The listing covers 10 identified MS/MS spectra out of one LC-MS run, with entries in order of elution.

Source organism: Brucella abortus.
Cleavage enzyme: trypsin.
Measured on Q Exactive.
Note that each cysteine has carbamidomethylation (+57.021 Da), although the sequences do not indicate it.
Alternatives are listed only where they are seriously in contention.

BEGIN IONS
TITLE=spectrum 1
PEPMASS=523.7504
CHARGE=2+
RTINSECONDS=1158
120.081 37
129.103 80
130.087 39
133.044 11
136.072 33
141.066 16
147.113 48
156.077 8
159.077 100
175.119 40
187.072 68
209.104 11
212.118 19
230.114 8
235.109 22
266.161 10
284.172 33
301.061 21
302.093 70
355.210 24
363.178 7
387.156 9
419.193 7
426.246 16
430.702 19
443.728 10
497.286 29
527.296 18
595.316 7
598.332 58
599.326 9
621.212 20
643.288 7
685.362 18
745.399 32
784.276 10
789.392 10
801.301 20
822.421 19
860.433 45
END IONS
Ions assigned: y(1) = 147.113; y(2) = 284.172; y(3) = 355.210; y(4) = 426.246; y(5) = 497.286; y(6) = 598.332; y(7) = 745.399; y(8) = 860.433; b(2) = 187.072; y(1)-H2O = 129.103; y(1)-NH3 = 130.087; y(2)-H2O = 266.161; a(2) = 159.077; int. AH = 209.104; immonium F = 120.081
Possible sequences:
  DADFTAAAHK | very high
Monoisotopic mass: 1045.4829 Da
Protein: PcaL, 3-oxoadipate enol-lactone hydrolase (pcaL, Q578D5)
Location: 191-200

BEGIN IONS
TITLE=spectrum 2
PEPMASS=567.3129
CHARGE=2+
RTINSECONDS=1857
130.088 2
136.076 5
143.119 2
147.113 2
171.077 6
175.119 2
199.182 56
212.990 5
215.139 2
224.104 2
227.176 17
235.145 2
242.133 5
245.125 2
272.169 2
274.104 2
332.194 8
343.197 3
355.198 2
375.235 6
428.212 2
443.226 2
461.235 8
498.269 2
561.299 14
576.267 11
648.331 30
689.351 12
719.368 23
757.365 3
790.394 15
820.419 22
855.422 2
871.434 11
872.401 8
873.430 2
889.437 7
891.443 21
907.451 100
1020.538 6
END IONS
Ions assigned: y(1) = 175.119; y(3) = 375.235; y(5) = 561.299; y(6) = 648.331; y(7) = 719.368; y(8) = 820.419; y(9) = 907.451; y(10) = 1020.538; b(2) = 227.176; y(2)-NH3 = 245.125; y(9)-H2O = 889.437; a(2) = 199.182; int. SGE = 274.104
Possible sequences:
  LLSTASGEISR | very high
Monoisotopic mass: 1132.6088 Da
Protein: Response regulator (BruAb1_1644, Q57BM0)
Location: 126-136
Probable second peptide in the scan: AGLTTLDEGQK, 2+, precursor 566.80. Ions: y(1) = 147.113; y(3) = 332.194; b(4) = 343.197; y(4) = 461.235; y(5) = 576.267; y(6) = 689.351; y(7) = 790.394; y(8) = 891.443

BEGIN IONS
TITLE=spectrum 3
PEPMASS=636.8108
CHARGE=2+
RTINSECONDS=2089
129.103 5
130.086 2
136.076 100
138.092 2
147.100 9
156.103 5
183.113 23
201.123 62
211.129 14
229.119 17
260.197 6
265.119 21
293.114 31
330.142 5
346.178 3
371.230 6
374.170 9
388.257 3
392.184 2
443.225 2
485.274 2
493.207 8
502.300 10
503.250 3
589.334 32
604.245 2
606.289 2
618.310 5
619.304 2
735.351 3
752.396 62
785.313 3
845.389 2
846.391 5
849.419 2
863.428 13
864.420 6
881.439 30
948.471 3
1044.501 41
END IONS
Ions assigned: y(2) = 260.197; y(3) = 388.257; y(4) = 502.300; y(5) = 589.334; y(6) = 752.396; y(7) = 881.439; y(8) = 1044.501; b(2) = 229.119; b(3) = 392.184; y(1)-H2O = 129.103; y(1)-NH3 = 130.086; y(3)-NH3 = 371.230; y(4)-NH3 = 485.274; y(7)-H2O = 863.428; y(7)-NH3 = 864.420; b(3)-H2O = 374.170; a(2) = 201.123; int. YE-CO = 265.119; int. YE = 293.114; int. SNQ = 330.142; int. SNQL = 443.225; int. YSNQ = 493.207; immonium Y = 136.076
Possible sequences:
  EVYEYSNQLK | very high
Monoisotopic mass: 1271.6034 Da
Protein: 2-isopropylmalate synthase (leuA, Q57BV2)
Location: 327-336

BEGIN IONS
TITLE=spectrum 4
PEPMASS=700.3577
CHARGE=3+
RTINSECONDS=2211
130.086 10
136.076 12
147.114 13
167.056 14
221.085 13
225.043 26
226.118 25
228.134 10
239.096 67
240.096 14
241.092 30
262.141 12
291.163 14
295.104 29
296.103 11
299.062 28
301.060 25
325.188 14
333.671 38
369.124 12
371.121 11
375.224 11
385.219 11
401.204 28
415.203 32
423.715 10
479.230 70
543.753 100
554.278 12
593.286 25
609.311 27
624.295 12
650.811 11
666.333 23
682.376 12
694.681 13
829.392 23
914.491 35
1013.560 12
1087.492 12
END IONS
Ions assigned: y(1) = 147.114; y(2) = 262.141; y(3) = 375.224; y(8) = 914.491; y(9) = 1013.560; b(3) = 385.219; b(5) = 609.311; b(6) = 666.333; b(6)++ = 333.671; b(7) = 829.392; b(7)++ = 415.203; b(8)++ = 479.230; b(9)++ = 543.753; b(10)++ = 593.286; y(1)-NH3 = 130.086; y(6)-NH3 = 682.376; prec-NH3+++ = 694.681; int. PQ = 226.118; int. QV = 228.134; int. PQV = 325.188; immonium Y = 136.076
Possible sequences:
  RLDSHGYQEVNTPQVLDK | very high
Monoisotopic mass: 2098.0443 Da
Protein: Threonine--tRNA ligase (thrS, Q57D65)
Location: 287-304

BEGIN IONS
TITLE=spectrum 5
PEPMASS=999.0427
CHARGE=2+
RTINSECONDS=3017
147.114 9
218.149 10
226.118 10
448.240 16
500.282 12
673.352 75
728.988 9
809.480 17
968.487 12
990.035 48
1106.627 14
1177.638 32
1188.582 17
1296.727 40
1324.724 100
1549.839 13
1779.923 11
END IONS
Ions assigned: y(1) = 147.114; y(2) = 218.149; y(4) = 448.240; y(6) = 673.352; y(11) = 1188.582; b(4) = 500.282; b(7) = 809.480; b(10) = 1106.627; b(11) = 1177.638; b(12) = 1324.724; b(14) = 1549.839; b(16) = 1779.923; a(12) = 1296.727; prec-H2O++ = 990.035; int. PQ = 226.118
Possible sequences:
  ETLRPIVPAEAFPQTEAK | high
Monoisotopic mass: 1996.0629 Da
Protein: Nitroreductase domain-containing protein (BruAb2_0725, Q577Q3)
Location: 68-85

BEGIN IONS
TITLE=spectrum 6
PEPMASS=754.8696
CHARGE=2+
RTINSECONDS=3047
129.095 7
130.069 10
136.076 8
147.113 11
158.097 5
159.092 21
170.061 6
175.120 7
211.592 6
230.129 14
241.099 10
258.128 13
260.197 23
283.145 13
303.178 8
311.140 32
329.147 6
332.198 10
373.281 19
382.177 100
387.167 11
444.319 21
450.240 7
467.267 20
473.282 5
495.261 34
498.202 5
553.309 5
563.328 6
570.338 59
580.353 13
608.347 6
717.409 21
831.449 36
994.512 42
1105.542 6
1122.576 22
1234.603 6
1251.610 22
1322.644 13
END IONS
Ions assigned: y(1) = 175.120; y(2) = 303.178; y(4) = 473.282; y(5) = 570.338; y(6) = 717.409; y(7) = 831.449; y(8) = 994.512; y(9) = 1122.576; y(10) = 1251.610; y(11) = 1322.644; b(2) = 258.128; b(3) = 387.167; y(5)-NH3 = 553.309; y(9)-NH3 = 1105.542; y(10)-NH3 = 1234.603; b(4)-NH3 = 498.202; a(2) = 230.129; int. AEQ = 329.147; immonium Y = 136.076; immonium W = 159.092
Possible sequences:
  WAEQYNFPAVQR | very high
Monoisotopic mass: 1507.7208 Da
Protein: ABC transporter, periplasmic substrate-binding protein, hypothetical (BruAb1_0010, Q57G01)
Location: 300-311

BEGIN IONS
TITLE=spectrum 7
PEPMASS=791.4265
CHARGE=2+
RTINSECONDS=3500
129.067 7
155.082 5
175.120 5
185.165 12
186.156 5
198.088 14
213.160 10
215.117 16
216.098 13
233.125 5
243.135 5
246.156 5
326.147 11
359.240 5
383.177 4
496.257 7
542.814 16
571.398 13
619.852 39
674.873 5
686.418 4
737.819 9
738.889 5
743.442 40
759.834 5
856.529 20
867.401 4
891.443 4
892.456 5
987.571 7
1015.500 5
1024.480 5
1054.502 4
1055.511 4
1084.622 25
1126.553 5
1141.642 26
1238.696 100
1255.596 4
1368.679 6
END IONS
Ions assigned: y(1) = 175.120; y(2) = 246.156; y(3) = 359.240; y(5) = 571.398; y(6) = 686.418; y(7) = 743.442; y(8) = 856.529; y(9) = 987.571; y(10) = 1084.622; y(10)++ = 542.814; y(11) = 1141.642; y(12) = 1238.696; y(12)++ = 619.852; b(2) = 129.067; b(3) = 216.098; y(13)-H2O++ = 674.873; b(3)-H2O = 198.088; b(4)-H2O = 326.147; int. PG = 155.082; int. IV-CO = 185.165; int. IV = 213.160; int. PGPM = 383.177; int. PGPML = 496.257
Possible sequences:
  AGSQPGPMLGDIVIAR | very high
Monoisotopic mass: 1580.8345 Da
Protein: Endoribonuclease YbeY (ybeY, Q57AA9)
Location: 83-98

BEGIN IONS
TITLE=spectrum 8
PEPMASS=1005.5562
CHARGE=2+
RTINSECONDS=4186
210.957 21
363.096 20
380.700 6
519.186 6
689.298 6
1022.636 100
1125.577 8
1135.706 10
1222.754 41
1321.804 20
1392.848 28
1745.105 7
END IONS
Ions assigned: y(10) = 1022.636; y(11) = 1135.706; y(12) = 1222.754; y(13) = 1321.804; y(14) = 1392.848; b(3) = 363.096; b(5) = 519.186; b(7) = 689.298
Possible sequences:
  CSDVGVAVSIPGGLITPIVR | high
Monoisotopic mass: 2009.0979 Da
Protein: Acetyltransferase component of pyruvate dehydrogenase complex (aceF, Q57D12)
Location: 310-329

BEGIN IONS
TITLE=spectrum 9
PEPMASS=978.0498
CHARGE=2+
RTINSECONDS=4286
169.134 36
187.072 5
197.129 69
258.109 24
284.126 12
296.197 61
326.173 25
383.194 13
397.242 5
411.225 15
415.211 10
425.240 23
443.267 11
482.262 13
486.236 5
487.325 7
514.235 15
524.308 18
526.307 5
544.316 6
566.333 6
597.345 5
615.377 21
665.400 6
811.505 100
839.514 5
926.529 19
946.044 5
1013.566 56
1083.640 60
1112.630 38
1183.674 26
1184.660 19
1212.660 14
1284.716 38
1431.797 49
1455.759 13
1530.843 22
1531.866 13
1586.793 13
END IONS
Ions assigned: y(4) = 487.325; y(6) = 615.377; y(8) = 811.505; y(9) = 926.529; y(10) = 1013.566; y(11) = 1112.630; y(12) = 1183.674; y(13) = 1284.716; y(14) = 1431.797; y(15) = 1530.843; b(3) = 326.173; b(4) = 425.240; b(5) = 524.308; a(4) = 397.242; int. PV-CO = 169.134; int. PV = 197.129; int. PVV = 296.197; int. PVVF = 443.267; int. PVVFT = 544.316; int. PVGAQL = 566.333
Possible sequences:
  DIPVVFTAVSDPVGAQLVK | very high
Monoisotopic mass: 1954.0775 Da
Protein: ABC transporter, periplasmic substrate-binding protein, hypothetical (BruAb1_2028, Q57AK5)
Location: 108-126

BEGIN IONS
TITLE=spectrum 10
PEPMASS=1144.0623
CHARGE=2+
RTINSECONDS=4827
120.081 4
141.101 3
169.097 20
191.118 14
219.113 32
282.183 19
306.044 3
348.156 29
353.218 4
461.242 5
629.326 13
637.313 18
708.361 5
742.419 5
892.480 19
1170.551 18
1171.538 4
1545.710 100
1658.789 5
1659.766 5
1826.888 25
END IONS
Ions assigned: y(5) = 637.313; y(6) = 708.361; y(8) = 892.480; y(10) = 1170.551; y(13) = 1545.710; y(14) = 1658.789; y(16) = 1826.888; b(2) = 219.113; b(3) = 348.156; b(4) = 461.242; b(6) = 629.326; b(7) = 742.419; a(2) = 191.118; int. PA-CO = 141.101; int. PA = 169.097; int. LPA = 282.183; int. ALAP = 353.218; immonium F = 120.081
Possible sequences:
  AFELPALPYDYDALAPFMSR | high
Monoisotopic mass: 2286.1031 Da
Protein: Superoxide dismutase (BruAb1_0588, Q57EG8)
Location: 2-21